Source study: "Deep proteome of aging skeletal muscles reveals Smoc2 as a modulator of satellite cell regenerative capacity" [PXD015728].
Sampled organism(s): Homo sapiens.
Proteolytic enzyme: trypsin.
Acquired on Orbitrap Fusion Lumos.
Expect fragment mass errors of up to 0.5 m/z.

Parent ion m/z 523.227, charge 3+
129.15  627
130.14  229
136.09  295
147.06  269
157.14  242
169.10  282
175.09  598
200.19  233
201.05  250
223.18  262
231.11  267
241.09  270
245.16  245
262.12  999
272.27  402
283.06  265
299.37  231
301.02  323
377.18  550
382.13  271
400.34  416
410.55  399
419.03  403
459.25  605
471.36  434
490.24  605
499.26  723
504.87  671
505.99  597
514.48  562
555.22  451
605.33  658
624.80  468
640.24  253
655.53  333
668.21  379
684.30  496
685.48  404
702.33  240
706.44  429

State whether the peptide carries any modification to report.
Yes. To report: carbamidomethylation on C7.

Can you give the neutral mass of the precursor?
Neutral mass = 3 × (m/z − 1.00728) = 1566.659 Da.

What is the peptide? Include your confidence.
EETRGEC[+57.0215]TDLDSR [99%]

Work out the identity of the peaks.
y2 262.12, y5 605.33, y4 490.24, y1 175.09, y3 377.18, b5-H2O 555.22, y6 706.44, y11++ 655.53, b2-H2O 241.09, a2 231.11, y2-NH3 245.16, y1-H2O 157.14, b6 702.33

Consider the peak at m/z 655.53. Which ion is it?
You are looking at y11++ at m/z 655.53, which corresponds to the last 11 residues (TRGECTDLDSR), charge 2+.